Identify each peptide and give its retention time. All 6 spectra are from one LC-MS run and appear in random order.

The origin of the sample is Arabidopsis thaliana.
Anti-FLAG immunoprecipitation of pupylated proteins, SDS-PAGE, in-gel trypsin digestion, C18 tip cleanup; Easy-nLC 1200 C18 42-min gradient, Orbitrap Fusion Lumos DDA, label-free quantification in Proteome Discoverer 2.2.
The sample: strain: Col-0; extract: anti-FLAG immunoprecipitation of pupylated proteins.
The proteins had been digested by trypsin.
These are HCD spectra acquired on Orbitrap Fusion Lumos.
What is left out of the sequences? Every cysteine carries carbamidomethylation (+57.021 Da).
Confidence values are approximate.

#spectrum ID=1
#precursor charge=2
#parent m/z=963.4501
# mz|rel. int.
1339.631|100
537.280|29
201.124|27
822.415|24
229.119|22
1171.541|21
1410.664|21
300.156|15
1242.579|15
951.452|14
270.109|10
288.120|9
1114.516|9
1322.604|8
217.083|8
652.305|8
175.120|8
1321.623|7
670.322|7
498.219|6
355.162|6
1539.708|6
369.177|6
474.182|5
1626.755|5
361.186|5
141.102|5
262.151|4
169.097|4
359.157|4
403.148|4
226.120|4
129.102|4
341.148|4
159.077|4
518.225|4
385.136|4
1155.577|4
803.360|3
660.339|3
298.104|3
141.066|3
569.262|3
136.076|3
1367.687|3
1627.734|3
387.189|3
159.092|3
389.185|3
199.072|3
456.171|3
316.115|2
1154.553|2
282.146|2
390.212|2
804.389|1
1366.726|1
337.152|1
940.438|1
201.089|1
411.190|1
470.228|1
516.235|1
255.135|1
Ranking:
1. DIASEAPAGYEGLDFQSR: 99%
Peak annotations: y1 at 175.120; y2 at 262.151; y3 at 390.212; y4 at 537.280; y5 at 652.305; y7 at 822.415; y8 at 951.452; y9 at 1114.516; y10 at 1171.541; y11 at 1242.579; y12 at 1339.631; y12^2+ at 670.322; y13 at 1410.664; y14 at 1539.708; y15 at 1626.755; b2 at 229.119; b3 at 300.156; b4 at 387.189; b5 at 516.235; y7-H2O at 804.389; y12-H2O at 1321.623; y12-NH3 at 1322.604; b3-H2O at 282.146; b4-H2O at 369.177; b5-H2O at 498.219; b6-H2O at 569.262; a2 at 201.124; int(AS-H2O) at 141.066; int(AP-CO) at 141.102; int(AS) at 159.077; int(AP) at 169.097; int(SE-H2O) at 199.072; int(EA) at 201.089; int(SE) at 217.083; int(PAG) at 226.120; int(ASE-H2O) at 270.109; int(ASE) at 288.120; int(ASEA) at 359.157; int(PAGY) at 389.185; int(PAGYE) at 518.225; Imm-Y at 136.076
Elution time: 27.5 minutes

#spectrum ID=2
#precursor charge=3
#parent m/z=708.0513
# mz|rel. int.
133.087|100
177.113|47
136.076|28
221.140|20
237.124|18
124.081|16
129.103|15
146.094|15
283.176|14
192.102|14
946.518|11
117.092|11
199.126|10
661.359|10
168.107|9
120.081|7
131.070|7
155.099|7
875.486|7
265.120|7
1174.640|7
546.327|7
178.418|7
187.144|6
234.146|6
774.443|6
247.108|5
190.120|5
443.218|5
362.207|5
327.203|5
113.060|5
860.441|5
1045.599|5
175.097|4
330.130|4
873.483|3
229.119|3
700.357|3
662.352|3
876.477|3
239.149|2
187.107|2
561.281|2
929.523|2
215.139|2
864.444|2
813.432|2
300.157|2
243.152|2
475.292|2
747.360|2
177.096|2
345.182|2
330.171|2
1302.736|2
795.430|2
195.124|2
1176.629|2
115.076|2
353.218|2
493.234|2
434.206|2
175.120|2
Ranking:
1. YTLDVDLKEVATLDALQSK: 99%
Peak annotations: y2 at 234.146; y3 at 362.207; y4 at 475.292; y5 at 546.327; y6 at 661.359; y7 at 774.443; y8 at 875.486; y9 at 946.518; y10 at 1045.599; y11 at 1174.640; y12 at 1302.736; y17^2+ at 929.523; b2 at 265.120; b4 at 493.234; b10 at 1176.629; y1-H2O at 129.103; y3-NH3 at 345.182; b2-H2O at 247.108; a2 at 237.124; int(EVA) at 300.157; int(DVD) at 330.130; int(TLD) at 330.171; int(LDVD) at 443.218; Imm-Y at 136.076
Elution time: 47.3 minutes

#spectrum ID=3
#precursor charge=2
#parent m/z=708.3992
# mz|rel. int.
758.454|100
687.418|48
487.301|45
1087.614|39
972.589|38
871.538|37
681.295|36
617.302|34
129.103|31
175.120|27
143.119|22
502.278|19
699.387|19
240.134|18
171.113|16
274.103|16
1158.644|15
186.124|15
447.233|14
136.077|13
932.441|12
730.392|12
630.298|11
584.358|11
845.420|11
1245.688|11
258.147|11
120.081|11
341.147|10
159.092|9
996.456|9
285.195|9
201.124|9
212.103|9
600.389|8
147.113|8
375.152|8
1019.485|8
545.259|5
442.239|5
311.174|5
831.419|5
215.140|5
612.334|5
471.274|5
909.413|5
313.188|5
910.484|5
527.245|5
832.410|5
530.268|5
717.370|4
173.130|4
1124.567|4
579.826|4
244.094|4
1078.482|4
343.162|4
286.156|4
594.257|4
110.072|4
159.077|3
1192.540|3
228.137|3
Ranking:
1. GLSADTIASLPSKR: 99%
Peak annotations: y1 at 175.120; y4 at 487.301; y5 at 600.389; y6 at 687.418; y7 at 758.454; y8 at 871.538; y9 at 972.589; y10 at 1087.614; y11 at 1158.644; y11^2+ at 579.826; y12 at 1245.688; b2 at 171.113; b3 at 258.147; b6 at 545.259; b3-H2O at 240.134; b4-H2O at 311.174; b6-H2O at 527.245; b13-H2O^2+ at 612.334; a2 at 143.119; parent-H2O^2+ at 699.387; int(SA) at 159.077; int(LS-CO) at 173.130; int(LS) at 201.124; int(TI) at 215.140; int(SAD) at 274.103; int(PSK) at 313.188; int(SADT) at 375.152
Elution time: 22.6 minutes

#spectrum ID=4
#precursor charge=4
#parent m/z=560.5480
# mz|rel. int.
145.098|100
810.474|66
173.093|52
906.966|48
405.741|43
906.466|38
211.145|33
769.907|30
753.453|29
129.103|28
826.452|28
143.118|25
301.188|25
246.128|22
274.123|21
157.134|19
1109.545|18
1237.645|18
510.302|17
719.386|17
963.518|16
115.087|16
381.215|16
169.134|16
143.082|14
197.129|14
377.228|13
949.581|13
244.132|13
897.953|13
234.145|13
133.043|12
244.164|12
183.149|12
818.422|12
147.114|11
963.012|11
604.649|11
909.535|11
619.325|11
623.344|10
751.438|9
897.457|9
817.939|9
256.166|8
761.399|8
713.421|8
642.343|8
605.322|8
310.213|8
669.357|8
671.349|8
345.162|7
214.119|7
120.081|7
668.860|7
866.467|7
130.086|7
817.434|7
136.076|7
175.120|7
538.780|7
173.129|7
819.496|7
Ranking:
1. TAAALCLTTVKNEDKLEFSK: 99%
Peak annotations: y1 at 147.114; y2 at 234.145; y3 at 381.215; y5 at 623.344; y6 at 751.438; y7 at 866.467; y9 at 1109.545; y10 at 1237.645; y10^2+ at 619.325; y11^2+ at 668.860; y12^2+ at 719.386; y13^2+ at 769.907; y14^2+ at 826.452; y15^2+ at 906.466; y15^3+ at 604.649; y16^2+ at 963.012; y16^3+ at 642.343; b2 at 173.093; b3 at 244.132; b18^3+ at 669.357; y1-H2O at 129.103; y1-NH3 at 130.086; y13-NH3^2+ at 761.399; y14-NH3^2+ at 817.939; y15-H2O^2+ at 897.457; y15-NH3^2+ at 897.953; a2 at 145.098; int(AA-CO) at 115.087; int(AA) at 143.082; int(AAA) at 214.119; int(LC-CO) at 246.128; int(AAL) at 256.166; int(LC) at 274.123; int(ALC) at 345.162; Imm-F at 120.081; Imm-C(cam) at 133.043; y15^2+ isotope at 906.966; y16^2+ isotope at 963.518
Elution time: 24.8 minutes

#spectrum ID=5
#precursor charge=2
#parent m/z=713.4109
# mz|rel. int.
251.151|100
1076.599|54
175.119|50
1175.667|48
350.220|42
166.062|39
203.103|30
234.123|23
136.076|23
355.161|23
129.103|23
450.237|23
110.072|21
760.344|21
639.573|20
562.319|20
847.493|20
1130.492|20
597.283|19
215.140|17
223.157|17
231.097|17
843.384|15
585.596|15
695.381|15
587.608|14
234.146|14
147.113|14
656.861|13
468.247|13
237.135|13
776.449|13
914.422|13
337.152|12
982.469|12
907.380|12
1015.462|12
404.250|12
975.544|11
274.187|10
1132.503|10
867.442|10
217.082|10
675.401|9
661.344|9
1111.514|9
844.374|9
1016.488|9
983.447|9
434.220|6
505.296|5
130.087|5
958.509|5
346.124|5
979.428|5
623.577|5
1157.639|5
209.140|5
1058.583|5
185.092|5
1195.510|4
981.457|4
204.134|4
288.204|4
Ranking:
1. IHVTQATLGTGLSK: 99%
Peak annotations: y1 at 147.113; y2 at 234.146; y4 at 404.250; y5 at 505.296; y6 at 562.319; y7 at 675.401; y8 at 776.449; y9 at 847.493; y10 at 975.544; y11 at 1076.599; y12 at 1175.667; y13^2+ at 656.861; b2 at 251.151; b3 at 350.220; y1-H2O at 129.103; y1-NH3 at 130.087; y10-NH3 at 958.509; y11-H2O at 1058.583; y12-H2O at 1157.639; a2 at 223.157; int(HV-CO) at 209.140; int(TL) at 215.140; int(HV) at 237.135; Imm-H at 110.072
Elution time: 20.5 minutes

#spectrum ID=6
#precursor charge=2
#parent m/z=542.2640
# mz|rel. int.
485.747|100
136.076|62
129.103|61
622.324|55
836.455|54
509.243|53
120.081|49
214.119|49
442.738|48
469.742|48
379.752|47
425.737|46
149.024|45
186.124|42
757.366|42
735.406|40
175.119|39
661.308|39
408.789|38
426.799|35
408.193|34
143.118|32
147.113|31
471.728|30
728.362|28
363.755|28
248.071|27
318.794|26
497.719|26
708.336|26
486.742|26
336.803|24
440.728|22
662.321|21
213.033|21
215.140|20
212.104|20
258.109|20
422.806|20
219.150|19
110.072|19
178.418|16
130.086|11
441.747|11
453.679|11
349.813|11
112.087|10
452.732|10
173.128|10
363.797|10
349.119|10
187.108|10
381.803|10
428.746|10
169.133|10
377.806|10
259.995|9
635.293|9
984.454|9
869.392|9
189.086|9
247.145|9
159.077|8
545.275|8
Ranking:
1. SCTLLTCTK: 99%
Peak annotations: y1 at 147.113; y3 at 408.193; y4 at 509.243; y5 at 622.324; y6 at 735.406; y7 at 836.455; b2 at 248.071; b3 at 349.119; y1-H2O at 129.103; y1-NH3 at 130.086
Elution time: 19.2 minutes